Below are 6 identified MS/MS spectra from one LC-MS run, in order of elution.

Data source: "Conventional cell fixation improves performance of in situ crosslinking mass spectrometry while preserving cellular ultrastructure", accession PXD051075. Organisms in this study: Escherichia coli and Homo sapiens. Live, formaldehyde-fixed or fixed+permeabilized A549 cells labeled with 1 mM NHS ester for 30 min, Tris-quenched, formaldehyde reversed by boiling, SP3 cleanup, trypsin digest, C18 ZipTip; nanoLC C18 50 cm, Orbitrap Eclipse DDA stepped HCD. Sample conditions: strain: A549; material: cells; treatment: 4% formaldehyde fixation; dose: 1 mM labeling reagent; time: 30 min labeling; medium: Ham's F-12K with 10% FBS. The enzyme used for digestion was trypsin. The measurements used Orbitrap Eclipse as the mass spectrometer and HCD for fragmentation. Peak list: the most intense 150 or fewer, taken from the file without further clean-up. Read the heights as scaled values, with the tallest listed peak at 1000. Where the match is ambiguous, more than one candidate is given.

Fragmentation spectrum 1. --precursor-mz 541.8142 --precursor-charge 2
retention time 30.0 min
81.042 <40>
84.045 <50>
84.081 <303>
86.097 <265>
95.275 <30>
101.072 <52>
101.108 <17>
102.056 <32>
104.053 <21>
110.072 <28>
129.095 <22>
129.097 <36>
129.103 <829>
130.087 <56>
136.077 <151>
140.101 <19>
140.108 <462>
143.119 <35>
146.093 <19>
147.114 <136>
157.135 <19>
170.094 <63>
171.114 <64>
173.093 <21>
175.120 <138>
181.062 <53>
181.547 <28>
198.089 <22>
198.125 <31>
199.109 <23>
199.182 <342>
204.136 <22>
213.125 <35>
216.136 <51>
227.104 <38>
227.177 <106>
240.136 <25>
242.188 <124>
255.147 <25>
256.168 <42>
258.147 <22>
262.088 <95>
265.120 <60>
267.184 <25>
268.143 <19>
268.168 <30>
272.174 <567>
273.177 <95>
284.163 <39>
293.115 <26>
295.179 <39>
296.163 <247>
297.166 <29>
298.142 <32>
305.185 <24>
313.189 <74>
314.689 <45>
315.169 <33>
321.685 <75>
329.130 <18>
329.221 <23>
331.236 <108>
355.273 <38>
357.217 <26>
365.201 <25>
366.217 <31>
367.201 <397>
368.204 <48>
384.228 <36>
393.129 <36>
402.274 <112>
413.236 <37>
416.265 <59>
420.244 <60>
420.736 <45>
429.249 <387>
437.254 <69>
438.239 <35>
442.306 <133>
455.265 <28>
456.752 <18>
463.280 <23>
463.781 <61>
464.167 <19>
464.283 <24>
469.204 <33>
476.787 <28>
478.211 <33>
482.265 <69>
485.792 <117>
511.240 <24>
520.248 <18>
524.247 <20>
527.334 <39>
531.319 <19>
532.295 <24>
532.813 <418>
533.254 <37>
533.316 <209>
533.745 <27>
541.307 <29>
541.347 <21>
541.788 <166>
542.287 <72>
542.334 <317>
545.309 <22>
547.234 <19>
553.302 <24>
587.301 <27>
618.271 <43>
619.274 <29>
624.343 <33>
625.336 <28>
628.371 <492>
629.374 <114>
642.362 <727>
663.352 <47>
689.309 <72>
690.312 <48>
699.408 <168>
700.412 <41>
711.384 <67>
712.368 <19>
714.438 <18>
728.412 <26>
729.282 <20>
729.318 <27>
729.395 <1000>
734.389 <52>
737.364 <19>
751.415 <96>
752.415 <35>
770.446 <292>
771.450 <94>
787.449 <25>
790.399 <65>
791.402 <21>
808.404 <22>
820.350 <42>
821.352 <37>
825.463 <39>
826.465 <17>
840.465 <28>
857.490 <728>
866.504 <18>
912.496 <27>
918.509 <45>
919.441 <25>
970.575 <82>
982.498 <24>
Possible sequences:
1. QK[Propionyl]AAPEAK[Propionyl]K: 0.90
Modified residues: propionylation on K2 and propionylation on K8
Protein: Nucleolin (NCL, P19338)
Fragment annotation: y1 = 147.114, y2 = 331.236, y3 = 402.274, y4 = 531.319, y5 = 628.371, y5^2 = 314.689, y6 = 699.408, y7 = 770.446, b2 = 313.189, b3 = 384.228, b4 = 455.265, y1-18 = 129.103, y1-17 = 130.087, b2-18 = 295.179, b2-17 = 296.163, b3-18 = 366.217, b3-17 = 367.201, b4-18 = 437.254, b4-17 = 438.239, b6-18 = 663.352, b7-18 = 734.389, b8-18 = 918.509, a1 = 101.072, p-18^2 = 532.813, int(AAP) = 240.136, int(APE) = 298.142, int(PEAK[Propionyl]) = 482.265, E-18 immonium = 84.045, K-17 immonium = 84.081, K immonium = 101.108, E immonium = 102.056, b2-17+i = 297.166, b3-17+i = 368.204, p-18^2+i = 533.316, y5+i = 629.374, y6+i = 700.412, y7+i = 771.450

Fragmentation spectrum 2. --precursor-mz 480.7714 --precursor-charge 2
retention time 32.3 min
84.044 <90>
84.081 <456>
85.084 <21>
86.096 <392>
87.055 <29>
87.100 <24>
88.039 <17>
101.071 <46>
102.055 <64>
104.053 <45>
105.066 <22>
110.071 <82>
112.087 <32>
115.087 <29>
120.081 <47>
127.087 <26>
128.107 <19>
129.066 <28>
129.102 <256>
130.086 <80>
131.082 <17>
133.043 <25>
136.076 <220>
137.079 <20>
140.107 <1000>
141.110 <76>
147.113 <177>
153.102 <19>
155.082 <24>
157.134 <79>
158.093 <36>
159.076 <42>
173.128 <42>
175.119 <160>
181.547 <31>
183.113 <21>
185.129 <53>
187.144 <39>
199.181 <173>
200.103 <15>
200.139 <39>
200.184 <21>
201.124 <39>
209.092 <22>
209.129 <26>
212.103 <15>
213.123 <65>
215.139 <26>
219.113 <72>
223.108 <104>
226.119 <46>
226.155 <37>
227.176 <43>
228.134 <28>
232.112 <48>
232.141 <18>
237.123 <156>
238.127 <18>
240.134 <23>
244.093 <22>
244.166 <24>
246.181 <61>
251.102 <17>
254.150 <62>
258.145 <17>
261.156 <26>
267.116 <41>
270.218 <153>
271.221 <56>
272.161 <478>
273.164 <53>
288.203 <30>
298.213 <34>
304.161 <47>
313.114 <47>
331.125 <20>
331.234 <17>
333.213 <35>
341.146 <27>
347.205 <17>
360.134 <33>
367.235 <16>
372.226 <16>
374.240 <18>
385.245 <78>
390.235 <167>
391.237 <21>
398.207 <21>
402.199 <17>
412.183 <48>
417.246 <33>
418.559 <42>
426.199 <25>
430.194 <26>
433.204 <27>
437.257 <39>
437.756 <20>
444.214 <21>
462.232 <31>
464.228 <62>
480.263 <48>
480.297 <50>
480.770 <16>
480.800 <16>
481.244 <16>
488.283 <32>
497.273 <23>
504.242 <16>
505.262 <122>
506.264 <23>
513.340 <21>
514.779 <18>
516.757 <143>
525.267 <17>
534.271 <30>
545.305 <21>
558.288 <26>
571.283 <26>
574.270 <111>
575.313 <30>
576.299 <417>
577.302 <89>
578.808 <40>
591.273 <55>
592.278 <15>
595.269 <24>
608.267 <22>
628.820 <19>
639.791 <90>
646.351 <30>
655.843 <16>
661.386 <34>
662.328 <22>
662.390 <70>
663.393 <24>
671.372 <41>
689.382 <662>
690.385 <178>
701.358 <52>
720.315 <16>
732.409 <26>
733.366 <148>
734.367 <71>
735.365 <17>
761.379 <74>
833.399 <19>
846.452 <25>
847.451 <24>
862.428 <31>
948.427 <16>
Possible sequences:
1. SK[Propionyl]IADGSVK: 0.90
Modified residues: propionylation on K2
Fragment annotation: y1 = 147.113, y2 = 246.181, y3 = 333.213, y4 = 390.235, y5 = 505.262, y6 = 576.299, y7 = 689.382, y8^2 = 437.257, b2 = 272.161, b3 = 385.245, y1-18 = 129.102, y1-17 = 130.086, y4-18 = 372.226, y6-18 = 558.288, y7-18 = 671.372, b2-18 = 254.150, b3-18 = 367.235, a2 = 244.166, p^2 = 480.770, int(ADG) = 244.093, int(ADGS) = 331.125, K-17 immonium = 84.081, L/I immonium = 86.096, D immonium = 88.039, K-17 immonium+i = 85.084, L/I immonium+i = 87.100, b2+i = 273.164, y4+i = 391.237, y8^2+i = 437.756, y5+i = 506.264, y6+i = 577.302, y7+i = 690.385

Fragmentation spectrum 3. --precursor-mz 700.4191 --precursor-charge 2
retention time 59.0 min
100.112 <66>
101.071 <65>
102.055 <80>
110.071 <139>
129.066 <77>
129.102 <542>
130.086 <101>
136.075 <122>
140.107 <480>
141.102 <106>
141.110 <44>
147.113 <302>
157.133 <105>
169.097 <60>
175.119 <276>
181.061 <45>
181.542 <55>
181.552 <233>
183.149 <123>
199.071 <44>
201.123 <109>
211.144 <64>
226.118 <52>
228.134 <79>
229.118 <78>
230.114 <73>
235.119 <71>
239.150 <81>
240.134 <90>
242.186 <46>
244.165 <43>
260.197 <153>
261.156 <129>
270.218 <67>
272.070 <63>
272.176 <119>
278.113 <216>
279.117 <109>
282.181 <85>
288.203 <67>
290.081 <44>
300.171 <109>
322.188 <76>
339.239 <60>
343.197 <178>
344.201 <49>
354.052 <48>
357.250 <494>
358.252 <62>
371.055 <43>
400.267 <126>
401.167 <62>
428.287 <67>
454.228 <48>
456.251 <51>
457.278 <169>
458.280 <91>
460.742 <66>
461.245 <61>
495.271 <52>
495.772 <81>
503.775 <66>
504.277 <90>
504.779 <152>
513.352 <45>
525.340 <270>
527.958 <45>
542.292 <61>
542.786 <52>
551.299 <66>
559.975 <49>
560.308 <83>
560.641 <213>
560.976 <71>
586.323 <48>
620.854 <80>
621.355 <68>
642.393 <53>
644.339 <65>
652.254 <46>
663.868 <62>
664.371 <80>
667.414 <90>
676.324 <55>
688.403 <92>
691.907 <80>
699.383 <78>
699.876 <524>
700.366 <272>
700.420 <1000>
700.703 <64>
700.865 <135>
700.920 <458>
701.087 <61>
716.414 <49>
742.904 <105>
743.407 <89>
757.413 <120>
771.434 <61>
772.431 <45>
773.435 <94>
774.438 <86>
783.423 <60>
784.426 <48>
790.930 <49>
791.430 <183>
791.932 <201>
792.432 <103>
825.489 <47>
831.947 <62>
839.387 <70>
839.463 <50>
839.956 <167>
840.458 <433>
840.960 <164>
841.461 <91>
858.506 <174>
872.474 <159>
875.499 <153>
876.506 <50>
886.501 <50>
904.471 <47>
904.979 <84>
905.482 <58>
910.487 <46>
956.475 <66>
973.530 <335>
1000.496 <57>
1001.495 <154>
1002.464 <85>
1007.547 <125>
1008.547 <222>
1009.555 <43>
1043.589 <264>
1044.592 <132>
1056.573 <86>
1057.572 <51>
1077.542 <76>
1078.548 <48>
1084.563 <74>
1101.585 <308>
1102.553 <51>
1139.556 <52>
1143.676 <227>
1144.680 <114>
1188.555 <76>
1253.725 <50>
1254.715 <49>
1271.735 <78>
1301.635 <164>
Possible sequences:
1. KQTK[Propionyl]GLYPAPLK: 0.90
Modified residues: propionylation on K4
Protein: Trifunctional enzyme subunit alpha, mitochondrial (HADHA, P40939)
Fragment annotation: y1 = 147.113, y2 = 260.197, y3 = 357.250, y4 = 428.287, y5 = 525.340, y6 = 688.403, y8 = 858.506, y10 = 1143.676, y11 = 1271.735, b7 = 875.499, b9 = 1043.589, b11 = 1253.725, y1-18 = 129.102, y1-17 = 130.086, y2-18 = 242.186, y3-18 = 339.239, b2-18 = 239.150, b2-17 = 240.134, p-17^2 = 691.907, p^2 = 700.420, int(APL) = 282.181, int(TK[Propionyl]G) = 343.197, Q immonium = 101.071, Y immonium = 136.075, int(TK[Propionyl]G)+i = 344.201, y3+i = 358.252, p^2+i = 700.920, b7+i = 876.506, b9+i = 1044.592, y10+i = 1144.680

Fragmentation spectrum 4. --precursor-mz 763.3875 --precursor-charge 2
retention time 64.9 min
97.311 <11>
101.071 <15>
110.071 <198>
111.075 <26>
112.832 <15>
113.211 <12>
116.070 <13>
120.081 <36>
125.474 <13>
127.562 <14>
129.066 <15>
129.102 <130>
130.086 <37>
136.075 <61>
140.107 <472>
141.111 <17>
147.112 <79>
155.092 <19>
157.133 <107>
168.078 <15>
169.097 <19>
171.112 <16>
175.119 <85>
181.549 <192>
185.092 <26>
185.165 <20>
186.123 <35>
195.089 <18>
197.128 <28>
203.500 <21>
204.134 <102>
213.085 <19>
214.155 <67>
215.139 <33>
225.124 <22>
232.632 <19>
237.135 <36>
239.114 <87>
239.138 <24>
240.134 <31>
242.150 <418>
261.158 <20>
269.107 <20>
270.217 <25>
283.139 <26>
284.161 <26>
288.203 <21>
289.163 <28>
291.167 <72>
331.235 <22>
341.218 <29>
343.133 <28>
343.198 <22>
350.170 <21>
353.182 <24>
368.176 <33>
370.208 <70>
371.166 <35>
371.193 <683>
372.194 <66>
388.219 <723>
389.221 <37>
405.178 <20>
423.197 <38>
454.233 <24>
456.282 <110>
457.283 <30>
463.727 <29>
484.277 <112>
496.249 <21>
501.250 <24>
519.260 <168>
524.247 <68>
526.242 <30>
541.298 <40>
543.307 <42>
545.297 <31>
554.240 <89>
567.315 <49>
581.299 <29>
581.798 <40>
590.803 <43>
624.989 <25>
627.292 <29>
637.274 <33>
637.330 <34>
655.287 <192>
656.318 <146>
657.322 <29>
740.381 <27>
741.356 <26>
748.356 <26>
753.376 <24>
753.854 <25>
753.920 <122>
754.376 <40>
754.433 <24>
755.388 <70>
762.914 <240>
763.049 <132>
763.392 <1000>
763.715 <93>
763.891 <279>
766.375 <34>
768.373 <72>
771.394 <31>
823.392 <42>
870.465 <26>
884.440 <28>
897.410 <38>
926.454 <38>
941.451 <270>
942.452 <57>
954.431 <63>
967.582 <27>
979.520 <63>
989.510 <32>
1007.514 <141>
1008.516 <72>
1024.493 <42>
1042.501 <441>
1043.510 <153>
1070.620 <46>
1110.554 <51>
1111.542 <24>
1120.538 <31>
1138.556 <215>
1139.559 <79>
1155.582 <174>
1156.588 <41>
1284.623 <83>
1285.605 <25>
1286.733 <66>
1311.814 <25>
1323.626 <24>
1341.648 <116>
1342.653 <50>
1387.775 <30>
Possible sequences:
1. K[Propionyl]GEITGEVHMPSGK: 0.85
Modified residues: propionylation on K1
Protein: Filamin-B (FLNB, O75369)
Fragment annotation: y1 = 147.112, y2 = 204.134, y3 = 291.167, y4 = 388.219, y5 = 519.260, y6 = 656.318, y7 = 755.388, y9 = 941.451, y10 = 1042.501, y11 = 1155.582, y12 = 1284.623, y13 = 1341.648, b2 = 242.150, b3 = 371.193, b4 = 484.277, b7 = 771.394, b9 = 1007.514, b10 = 1138.556, y1-18 = 129.102, y1-17 = 130.086, y2-18 = 186.123, y4-18 = 370.208, y5-18 = 501.250, y10-18 = 1024.493, y13-18 = 1323.626, b2-17 = 225.124, b3-18 = 353.182, b5-18 = 567.315, b7-18 = 753.376, b9-18 = 989.510, b10-18 = 1120.538, a1 = 157.133, a2 = 214.155, a3 = 343.198, a4 = 456.282, a9 = 979.520, a10 = 1110.554, p-18^2 = 754.376, p^2 = 763.392, int(PS) = 185.092, int(IT-18) = 197.128, int(IT) = 215.139, int(VH) = 237.135, int(HM) = 269.107, int(VHM) = 368.176, int(GEVH) = 423.197, H immonium = 110.071, H immonium+i = 111.075, b3+i = 372.194, y4+i = 389.221, a4+i = 457.283, y6+i = 657.322, p^2+i = 763.891, y9+i = 942.452, b9+i = 1008.516, y10+i = 1043.510, b10+i = 1139.559, y11+i = 1156.588, y13+i = 1342.653

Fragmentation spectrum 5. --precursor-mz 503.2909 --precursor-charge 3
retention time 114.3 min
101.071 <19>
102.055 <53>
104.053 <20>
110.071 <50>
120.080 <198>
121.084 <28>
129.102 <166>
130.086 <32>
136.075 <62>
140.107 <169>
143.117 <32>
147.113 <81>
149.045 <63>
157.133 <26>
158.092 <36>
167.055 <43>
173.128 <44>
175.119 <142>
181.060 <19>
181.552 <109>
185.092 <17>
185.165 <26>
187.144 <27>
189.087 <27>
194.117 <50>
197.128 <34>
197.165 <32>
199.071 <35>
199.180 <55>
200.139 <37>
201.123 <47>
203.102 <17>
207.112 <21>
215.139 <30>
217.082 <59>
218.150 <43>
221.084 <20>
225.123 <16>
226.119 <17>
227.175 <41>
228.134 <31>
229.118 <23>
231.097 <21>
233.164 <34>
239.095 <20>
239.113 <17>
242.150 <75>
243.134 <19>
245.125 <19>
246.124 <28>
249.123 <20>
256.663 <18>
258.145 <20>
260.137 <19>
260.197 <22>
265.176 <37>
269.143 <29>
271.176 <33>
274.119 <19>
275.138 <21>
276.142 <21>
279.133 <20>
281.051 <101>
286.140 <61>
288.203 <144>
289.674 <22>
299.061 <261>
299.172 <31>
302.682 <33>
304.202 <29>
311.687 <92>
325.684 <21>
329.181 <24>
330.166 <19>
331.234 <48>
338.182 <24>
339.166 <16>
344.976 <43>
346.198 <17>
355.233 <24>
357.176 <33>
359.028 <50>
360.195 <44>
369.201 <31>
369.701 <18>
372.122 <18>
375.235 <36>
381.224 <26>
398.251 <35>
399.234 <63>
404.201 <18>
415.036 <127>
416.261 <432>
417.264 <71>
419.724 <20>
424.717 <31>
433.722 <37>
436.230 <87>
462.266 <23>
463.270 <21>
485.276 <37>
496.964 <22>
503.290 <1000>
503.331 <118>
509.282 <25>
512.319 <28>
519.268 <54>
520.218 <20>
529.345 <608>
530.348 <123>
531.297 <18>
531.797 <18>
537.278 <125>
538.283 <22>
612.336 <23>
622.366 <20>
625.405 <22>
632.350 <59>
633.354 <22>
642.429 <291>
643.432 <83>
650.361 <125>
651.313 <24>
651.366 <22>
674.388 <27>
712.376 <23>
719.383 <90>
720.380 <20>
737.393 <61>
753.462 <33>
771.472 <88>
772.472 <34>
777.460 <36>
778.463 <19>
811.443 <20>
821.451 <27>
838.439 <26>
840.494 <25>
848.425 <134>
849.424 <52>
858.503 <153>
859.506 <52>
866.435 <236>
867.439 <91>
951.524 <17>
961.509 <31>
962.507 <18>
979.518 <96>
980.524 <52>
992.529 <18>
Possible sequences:
1. K[Propionyl]NHTLSELLQLR: 0.90
Modified residues: propionylation on K1
Protein: E3 ubiquitin-protein ligase TRIM47 (TRIM47, Q96LD4)
Fragment annotation: y1 = 175.119, y2 = 288.203, y3 = 416.261, y4 = 529.345, y4^2 = 265.176, y5 = 642.429, y6 = 771.472, y7 = 858.503, b2 = 299.172, b3 = 436.230, b4 = 537.278, b4^2 = 269.143, b5 = 650.361, b5^2 = 325.684, b6 = 737.393, b6^2 = 369.201, b7 = 866.435, b7^2 = 433.722, b8 = 979.518, y1-17 = 158.092, y3-18 = 398.251, y3-17 = 399.234, y4-17 = 512.319, y4-17^2 = 256.663, y5-17 = 625.405, y6-18 = 753.462, y7-18 = 840.494, b4-18 = 519.268, b4-18^2 = 260.137, b5-18 = 632.350, b6-18 = 719.383, b6-18^2 = 360.195, b7-18 = 848.425, b7-18^2 = 424.717, b8-18 = 961.509, a1 = 157.133, a2 = 271.176, a4 = 509.282, a5 = 622.366, a7 = 838.439, a8 = 951.524, p^3 = 503.290, int(LS-28) = 173.128, int(TL-28) = 187.144, int(SE-28) = 189.087, int(TL-18) = 197.128, int(SE-18) = 199.071, int(LL-28) = 199.180, int(LS) = 201.123, int(TL) = 215.139, int(SE) = 217.082, int(EL-18) = 225.123, int(LL) = 227.175, int(HT) = 239.113, int(LQ) = 242.150, int(EL) = 243.134, int(LSE) = 330.166, int(LLQ) = 355.233, Q immonium = 101.071, E immonium = 102.055, H immonium = 110.071, b6^2+i = 369.701, y3+i = 417.264, y4+i = 530.348, b4+i = 538.283, b5-18+i = 633.354, y5+i = 643.432, b5+i = 651.366, b6-18+i = 720.380, y6+i = 772.472, b7-18+i = 849.424, y7+i = 859.506, b7+i = 867.439, b8-18+i = 962.507, b8+i = 980.524

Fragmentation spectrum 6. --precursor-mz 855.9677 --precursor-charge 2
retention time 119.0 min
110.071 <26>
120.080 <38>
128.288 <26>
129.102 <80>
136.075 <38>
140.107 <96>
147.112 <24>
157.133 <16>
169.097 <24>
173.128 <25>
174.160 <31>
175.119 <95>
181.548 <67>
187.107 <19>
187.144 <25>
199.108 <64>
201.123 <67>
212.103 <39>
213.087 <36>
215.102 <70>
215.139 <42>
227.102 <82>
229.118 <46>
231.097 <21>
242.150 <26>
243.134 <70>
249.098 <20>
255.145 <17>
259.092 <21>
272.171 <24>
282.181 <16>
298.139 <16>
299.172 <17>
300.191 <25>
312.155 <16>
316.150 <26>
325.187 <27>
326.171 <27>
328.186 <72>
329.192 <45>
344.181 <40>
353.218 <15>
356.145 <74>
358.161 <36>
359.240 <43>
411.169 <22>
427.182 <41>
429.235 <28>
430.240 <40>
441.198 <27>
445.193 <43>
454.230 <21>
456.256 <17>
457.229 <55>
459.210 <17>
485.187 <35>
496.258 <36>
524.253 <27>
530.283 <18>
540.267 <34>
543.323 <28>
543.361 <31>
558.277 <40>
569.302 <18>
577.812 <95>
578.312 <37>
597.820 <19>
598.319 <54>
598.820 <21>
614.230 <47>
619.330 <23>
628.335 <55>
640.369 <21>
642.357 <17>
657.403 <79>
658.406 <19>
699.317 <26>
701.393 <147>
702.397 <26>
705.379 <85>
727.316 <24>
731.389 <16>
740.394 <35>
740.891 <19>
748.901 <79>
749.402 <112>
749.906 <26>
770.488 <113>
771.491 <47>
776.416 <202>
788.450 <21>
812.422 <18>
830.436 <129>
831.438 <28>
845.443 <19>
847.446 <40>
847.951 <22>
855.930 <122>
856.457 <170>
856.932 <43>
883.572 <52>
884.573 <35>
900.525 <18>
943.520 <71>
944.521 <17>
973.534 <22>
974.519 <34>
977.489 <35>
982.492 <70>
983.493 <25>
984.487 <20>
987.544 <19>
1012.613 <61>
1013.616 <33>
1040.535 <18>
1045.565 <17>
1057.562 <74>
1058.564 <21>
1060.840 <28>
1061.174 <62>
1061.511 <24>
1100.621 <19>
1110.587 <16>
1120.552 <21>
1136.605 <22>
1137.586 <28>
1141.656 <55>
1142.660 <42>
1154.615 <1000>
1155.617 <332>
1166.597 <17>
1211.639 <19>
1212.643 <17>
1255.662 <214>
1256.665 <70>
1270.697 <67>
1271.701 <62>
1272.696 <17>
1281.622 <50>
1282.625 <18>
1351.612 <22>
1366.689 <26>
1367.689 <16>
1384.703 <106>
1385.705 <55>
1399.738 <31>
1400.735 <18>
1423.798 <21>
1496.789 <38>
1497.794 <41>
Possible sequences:
1. LTPEEEEILNK[Propionyl]K[Propionyl]R: 0.90
Modified residues: propionylation on K11 and propionylation on K12
Protein: Small ribosomal subunit protein eS8 (RPS8, P62241)
Fragment annotation: y1 = 175.119, y2 = 359.240, y3 = 543.361, y4 = 657.403, y5 = 770.488, y6 = 883.572, y7 = 1012.613, y8 = 1141.656, y9 = 1270.697, y10 = 1399.738, y11 = 1496.789, y11^2 = 748.901, b2 = 215.139, b6 = 699.317, y11-17^2 = 740.394, a2 = 187.144, p-17^2 = 847.446, y4+i = 658.406, y11-17^2+i = 740.891, y11^2+i = 749.402, y11^2+2i = 749.906, y5+i = 771.491, p-17^2+i = 847.951, y6+i = 884.573, y7+i = 1013.616, y8+i = 1142.660, y9+i = 1271.701, y9+2i = 1272.696, y10+i = 1400.735, y11+i = 1497.794